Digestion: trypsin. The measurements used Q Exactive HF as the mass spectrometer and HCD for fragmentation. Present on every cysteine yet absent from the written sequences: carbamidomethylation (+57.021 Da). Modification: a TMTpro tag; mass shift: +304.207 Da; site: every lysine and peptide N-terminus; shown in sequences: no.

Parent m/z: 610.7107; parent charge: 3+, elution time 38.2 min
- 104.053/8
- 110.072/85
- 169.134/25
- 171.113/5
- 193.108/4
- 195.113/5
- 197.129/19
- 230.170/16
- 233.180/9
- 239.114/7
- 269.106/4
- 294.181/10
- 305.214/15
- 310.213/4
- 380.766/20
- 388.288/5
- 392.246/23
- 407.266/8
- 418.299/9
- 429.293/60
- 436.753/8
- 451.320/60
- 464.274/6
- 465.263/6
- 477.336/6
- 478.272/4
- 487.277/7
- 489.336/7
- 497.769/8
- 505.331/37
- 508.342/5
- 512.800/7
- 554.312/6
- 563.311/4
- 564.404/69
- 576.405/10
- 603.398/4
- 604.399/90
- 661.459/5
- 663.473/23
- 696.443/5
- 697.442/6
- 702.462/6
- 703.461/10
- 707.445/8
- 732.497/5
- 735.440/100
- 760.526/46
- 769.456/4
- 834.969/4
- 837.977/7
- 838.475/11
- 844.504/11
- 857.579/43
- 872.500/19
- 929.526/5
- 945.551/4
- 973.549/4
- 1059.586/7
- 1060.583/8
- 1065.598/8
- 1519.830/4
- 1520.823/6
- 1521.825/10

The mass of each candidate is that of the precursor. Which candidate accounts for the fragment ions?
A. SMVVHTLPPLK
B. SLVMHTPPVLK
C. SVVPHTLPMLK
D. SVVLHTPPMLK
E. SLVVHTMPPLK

Choice B, SLVMHTPPVLK. In terms of matched b and y ions, the counts are 4 for A, 15 for B, 3 for C, 4 for D and 7 for E.

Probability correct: 99%
Fragment ions: y(1) +K (451.320) | y(2) +L (564.404) | y(3) +V (663.473) | y(4) +P (760.526) | y(4)(2+) (380.766) | y(5) +P (857.579) | y(5)(2+) (429.293) | b(1) +S (392.246) | b(2) +L (505.331) | b(3) +V (604.399) | b(4) +M (735.440) | b(5) +H (872.500) | b(5)(2+) (436.753) | b(6) +T (973.549) | b(6)(2+) (487.277) | b(6)-18(2+) (478.272) | a(2) (477.336) | a(3) (576.405) | a(4) (707.445) | a(5) (844.504) | a(6) (945.551) | PV-28 internal (169.134) | PP internal (195.113) | PV internal (197.129) | HT internal (239.114) | MH internal (269.106) | PPV internal (294.181) | PVL internal (310.213) | PPVL internal (407.266) | immonium M (104.053) | immonium H (110.072) | whole tag (305.214)